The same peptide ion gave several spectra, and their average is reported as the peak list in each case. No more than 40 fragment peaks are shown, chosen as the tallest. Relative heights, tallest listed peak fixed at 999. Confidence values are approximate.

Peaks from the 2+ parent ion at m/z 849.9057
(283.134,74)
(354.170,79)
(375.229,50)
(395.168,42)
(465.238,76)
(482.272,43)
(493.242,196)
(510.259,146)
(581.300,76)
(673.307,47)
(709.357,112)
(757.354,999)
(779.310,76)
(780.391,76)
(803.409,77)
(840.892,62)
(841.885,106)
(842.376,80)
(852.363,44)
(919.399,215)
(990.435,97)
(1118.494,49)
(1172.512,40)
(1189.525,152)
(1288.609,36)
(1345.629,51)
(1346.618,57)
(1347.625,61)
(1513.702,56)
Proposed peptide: GQPAGVAQAGGEEGDSIR
Estimated confidence: firm, 99%
Modified residues: none
Formula: C68H111N23O28
Bond coverage: 9 of 17
What each peak is: 375.229: y3, 919.399: y9, 990.435: y10, 1118.494: y11, 1189.525: y12, 1288.609: y13, 1345.629: y14, 673.307: y14++, 1513.702: y16, 757.354: y16++, 283.134: b3, 354.170: b4, 510.259: b6, 581.300: b7, 709.357: b8, 780.391: b9, 1172.512: y12-NH3, 493.242: b6-NH3, 482.272: a6, 840.892: p-H2O++, 1346.618: y14 isotope, 1347.625: y14 2nd isotope

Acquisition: Organism(s): Zea mays. Frag. method: CID.